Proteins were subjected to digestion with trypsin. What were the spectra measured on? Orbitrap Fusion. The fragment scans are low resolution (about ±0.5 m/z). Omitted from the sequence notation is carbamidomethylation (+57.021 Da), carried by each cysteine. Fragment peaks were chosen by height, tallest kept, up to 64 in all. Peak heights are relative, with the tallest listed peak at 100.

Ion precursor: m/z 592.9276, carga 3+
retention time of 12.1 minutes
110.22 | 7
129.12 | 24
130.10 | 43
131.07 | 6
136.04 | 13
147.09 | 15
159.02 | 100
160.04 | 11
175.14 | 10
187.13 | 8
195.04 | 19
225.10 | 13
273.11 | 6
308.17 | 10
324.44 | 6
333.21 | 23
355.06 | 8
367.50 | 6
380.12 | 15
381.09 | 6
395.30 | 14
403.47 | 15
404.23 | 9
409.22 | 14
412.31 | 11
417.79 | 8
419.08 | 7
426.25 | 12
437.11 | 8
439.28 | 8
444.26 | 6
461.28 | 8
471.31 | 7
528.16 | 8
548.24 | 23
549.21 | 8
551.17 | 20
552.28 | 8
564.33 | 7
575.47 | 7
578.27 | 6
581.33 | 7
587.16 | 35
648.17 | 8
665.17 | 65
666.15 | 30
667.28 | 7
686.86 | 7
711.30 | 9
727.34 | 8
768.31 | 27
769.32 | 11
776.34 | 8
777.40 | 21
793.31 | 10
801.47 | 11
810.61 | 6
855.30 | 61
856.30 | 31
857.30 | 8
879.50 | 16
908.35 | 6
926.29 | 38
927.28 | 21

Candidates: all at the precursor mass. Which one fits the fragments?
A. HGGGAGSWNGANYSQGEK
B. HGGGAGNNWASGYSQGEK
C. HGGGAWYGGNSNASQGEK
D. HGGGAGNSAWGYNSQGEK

Option B, HGGGAGNNWASGYSQGEK.

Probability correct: 99%
Ions assigned: 147.09 = y1; 461.28 = y4; 548.24 = y5; 711.30 = y6; 768.31 = y7; 855.30 = y8; 926.29 = y9; 195.04 = b2; 380.12 = b5; 437.11 = b6; 551.17 = b7; 665.17 = b8; 426.25 = b9++; 129.12 = y1-H2O; 444.26 = y4-NH3; 908.35 = y9-H2O; 648.17 = b8-NH3; 333.21 = y3 or b8++; 587.16 = p-H2O+++; 136.04 = immonium Y; 159.02 = immonium W; 549.21 = y5 isotope; 552.28 = b7 isotope; 666.15 = b8 isotope; 769.32 = y7 isotope; 856.30 = y8 isotope; 927.28 = y9 isotope